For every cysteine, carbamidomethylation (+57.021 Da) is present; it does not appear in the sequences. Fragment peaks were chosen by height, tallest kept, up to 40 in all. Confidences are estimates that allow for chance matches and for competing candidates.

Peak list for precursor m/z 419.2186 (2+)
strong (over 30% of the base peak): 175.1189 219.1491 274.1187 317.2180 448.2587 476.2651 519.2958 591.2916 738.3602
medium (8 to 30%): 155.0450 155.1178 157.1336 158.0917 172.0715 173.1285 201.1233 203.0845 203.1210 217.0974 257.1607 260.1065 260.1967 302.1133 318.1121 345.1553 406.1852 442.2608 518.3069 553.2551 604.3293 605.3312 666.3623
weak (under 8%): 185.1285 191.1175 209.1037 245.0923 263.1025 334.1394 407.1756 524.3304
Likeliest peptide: VFDAMVR
Estimated probability: 0.95
Not ruled out: -
Elemental formula: C37H60N10O10S; Monoisotopic mass: 836.4215 Da; Mass error: +1.4 ppm; Matched intensity: 42%; Backbone bonds with an ion: 4 of 6; Neutral mass: 836.423 Da; Stretches of unproven order: A4-V6
Fragment matches:
* 175.1189 = y1
* 476.2651 = y4
* 591.2916 = y5
* 738.3602 = y6
* 158.0917 = y1-NH3
* 257.1607 = y2-NH3
* 219.1491 = a2
* 318.1121 = int. DAM
* 334.1394 = int. FDA
Probably co-isolated: GNFAMGIK, charge 2, m/z 419.22; its peaks: b2 172.0715, y2 260.1967, y3 317.2180, y4 448.2587, y5 519.2958, y6 666.3623

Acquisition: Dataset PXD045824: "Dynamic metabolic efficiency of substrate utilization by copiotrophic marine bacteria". Species listed for the study: Alteromonas macleodii and Ruegeria pomeroyi DSS-3. Two copiotrophic marine bacteria, Ruegeria pomeroyi DSS-3 and Alteromonas macleodii MIT1002, were grown in batch culture on glucose, acetate, or both at equal carbon equivalents. Growth, uptake, respiration and gene and protein expression were followed through the growth cycle to understand determinants of bacterial growth and carbon use efficiency. Proteomes of biological triplicates were measured by label-free LC-MS/MS. Enzyme used for proteolysis: trypsin. Measured on Orbitrap Fusion.